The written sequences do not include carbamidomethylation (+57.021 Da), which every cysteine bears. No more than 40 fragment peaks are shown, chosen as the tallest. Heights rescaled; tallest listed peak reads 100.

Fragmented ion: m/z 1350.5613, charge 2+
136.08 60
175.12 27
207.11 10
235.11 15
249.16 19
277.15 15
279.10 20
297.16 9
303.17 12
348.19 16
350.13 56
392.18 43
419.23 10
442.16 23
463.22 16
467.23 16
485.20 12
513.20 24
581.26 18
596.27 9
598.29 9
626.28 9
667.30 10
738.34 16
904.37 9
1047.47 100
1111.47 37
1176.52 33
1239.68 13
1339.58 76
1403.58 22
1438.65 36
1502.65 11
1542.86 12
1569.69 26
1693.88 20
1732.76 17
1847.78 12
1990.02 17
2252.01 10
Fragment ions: y1 175.12; y3 467.23; y4 596.27; y5 667.30; y6 738.34; y9 1111.47; y11 1403.58; y12 1502.65; b2 277.15; b3 392.18; b4 463.22; b5 626.28; b7 904.37; y9-CH4SO 1047.47; y10-CH4SO 1176.52; y11-CH4SO 1339.58; y12-CH4SO 1438.65; y13-CH4SO 1569.69; y14-CH4SO 1732.76; y15-CH4SO 1847.78; a2 249.16; a5 598.29; YDA internal 350.13; YYD internal 442.16; YDAY internal 513.20; immonium Y 136.08
Candidate: IYDAYYDYMVYEPM(ox)EAAEYER, probability 0.99
PTMs: oxidation on M14
Calculated monoisotopic mass: 2699.1084 Da
Cleavages seen: 13 of 20
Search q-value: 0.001
Protein match: UDP-glucuronosyltransferase (A0A5Q0TYV8)
Position in protein: 202-222
Observed mass: 2699.108 Da

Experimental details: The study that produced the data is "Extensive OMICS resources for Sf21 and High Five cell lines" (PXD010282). The study covers Spodoptera frugiperda and Trichoplusia ni. The sample: strain: Sf21; material: cells; extract: tryptic peptides, high pH reversed-phase prefractionated; method: MaxQuant Andromeda peak list, HCD FTMS. Digestion: trypsin. Where isotope peaks gave a fragment's charge, it was converted to its singly charged m/z.